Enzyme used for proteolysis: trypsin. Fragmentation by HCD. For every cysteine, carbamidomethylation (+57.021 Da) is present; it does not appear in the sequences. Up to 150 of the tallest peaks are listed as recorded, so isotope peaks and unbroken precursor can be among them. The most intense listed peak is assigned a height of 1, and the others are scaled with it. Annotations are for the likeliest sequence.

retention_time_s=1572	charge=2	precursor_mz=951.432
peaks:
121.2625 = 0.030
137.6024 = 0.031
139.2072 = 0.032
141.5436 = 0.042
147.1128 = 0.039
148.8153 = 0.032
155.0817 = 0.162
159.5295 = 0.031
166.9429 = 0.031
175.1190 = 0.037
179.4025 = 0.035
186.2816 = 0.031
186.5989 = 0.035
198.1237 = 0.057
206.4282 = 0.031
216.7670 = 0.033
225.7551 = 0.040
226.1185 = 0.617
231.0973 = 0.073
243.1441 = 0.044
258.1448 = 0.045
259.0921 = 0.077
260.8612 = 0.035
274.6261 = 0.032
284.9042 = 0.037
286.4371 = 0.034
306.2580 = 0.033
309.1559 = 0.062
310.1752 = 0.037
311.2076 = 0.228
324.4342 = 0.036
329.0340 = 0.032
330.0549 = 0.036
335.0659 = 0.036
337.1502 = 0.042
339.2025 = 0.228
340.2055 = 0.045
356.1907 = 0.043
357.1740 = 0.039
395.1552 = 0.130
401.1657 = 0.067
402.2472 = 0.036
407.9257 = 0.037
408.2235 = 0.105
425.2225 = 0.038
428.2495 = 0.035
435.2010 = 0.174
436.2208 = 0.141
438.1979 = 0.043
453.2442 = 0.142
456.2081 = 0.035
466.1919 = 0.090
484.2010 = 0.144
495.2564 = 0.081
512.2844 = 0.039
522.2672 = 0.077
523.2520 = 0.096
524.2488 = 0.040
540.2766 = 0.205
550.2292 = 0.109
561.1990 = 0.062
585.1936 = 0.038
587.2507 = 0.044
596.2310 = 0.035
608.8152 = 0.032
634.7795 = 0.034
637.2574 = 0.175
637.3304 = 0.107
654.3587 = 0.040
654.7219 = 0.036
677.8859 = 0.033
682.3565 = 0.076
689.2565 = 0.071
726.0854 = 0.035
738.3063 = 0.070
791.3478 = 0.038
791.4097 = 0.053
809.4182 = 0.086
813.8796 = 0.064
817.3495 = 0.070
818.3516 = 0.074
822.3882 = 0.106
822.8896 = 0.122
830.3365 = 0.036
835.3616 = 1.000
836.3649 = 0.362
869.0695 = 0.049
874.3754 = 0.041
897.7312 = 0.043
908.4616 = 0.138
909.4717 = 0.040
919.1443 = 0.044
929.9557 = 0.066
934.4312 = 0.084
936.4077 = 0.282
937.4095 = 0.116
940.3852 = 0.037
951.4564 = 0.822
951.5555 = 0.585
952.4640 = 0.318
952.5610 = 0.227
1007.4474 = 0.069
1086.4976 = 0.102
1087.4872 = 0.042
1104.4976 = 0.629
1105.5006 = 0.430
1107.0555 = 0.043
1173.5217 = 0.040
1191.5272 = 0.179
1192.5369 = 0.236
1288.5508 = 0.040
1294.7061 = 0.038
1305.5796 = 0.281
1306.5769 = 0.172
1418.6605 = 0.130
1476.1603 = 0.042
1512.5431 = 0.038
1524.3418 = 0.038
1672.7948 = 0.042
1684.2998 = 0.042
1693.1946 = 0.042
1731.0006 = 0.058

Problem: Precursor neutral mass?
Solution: 1900.849 Da, obtained as 2 × (m/z − 1.00728).

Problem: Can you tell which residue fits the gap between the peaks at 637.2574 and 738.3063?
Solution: They sit 101.0489 apart, and that matches threonine (T) (residue mass 101.0477).

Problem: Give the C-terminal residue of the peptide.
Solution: Lysine (K).

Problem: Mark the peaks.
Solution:
- 147.1128: y1+ +K
- 435.2010: y3+ +CQ
- 550.2292: y4+ +N[+0.9840]
- 637.2574: y5+ +S
- 738.3063: y6+ +T
- 835.3616: y7+ +P
- 936.4077: y8+ +T
- 1007.4474: y9+ +A
- 1104.4976: y10+ +P
- 1191.5272: y11+ +S
- 1305.5796: y12+ +N
- 1418.6605: y13+ +L
- 822.3882: y16++ +PGA
- 259.0921: b2+ +EE
- 484.2010: b5+ +PGA
- 258.1448: y2-NH3+
- 817.3495: y7-H2O+
- 1086.4976: y10-H2O+
- 1173.5217: y11-H2O+
- 1288.5508: y12-NH3+
- 813.8796: y16-NH3++
- 395.1552: b4-H2O+
- 466.1919: b5-H2O+
- 231.0973: a2+
- 456.2081: a5+
- 155.0817: internal-PG
- 226.1185: internal-PGA
- 339.2025: internal-PGAL
- 356.1907: internal-GALN
- 357.1740: internal-SPAT
- 401.1657: internal-PTSN[+0.9840]
- 453.2442: internal-PGALN
- 540.2766: internal-PGALNS
- 561.1990: internal-PTSN[+0.9840]C
- 689.2565: internal-PTSN[+0.9840]CQ
- 340.2055: internal-PGAL isotope
- 822.8896: y16++ isotope
- 836.3649: y7+ isotope
- 937.4095: y8+ isotope
- 1105.5006: y10+ isotope
- 1192.5369: y11+ isotope
- 1306.5769: y12+ isotope

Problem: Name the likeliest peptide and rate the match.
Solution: EEPGALNSPATPTSN[+0.9840]CQK
Est. probability: 98%
Close rivals: n/a

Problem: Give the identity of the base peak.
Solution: The annotation at m/z 835.3616 is y7+, which stands for the last 7 residues (PTSNCQK), charge 1+.

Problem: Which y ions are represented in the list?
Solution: y1, y3, y4, y5, y6, y7, y8, y9, y10, y11, y12, y13 and y16.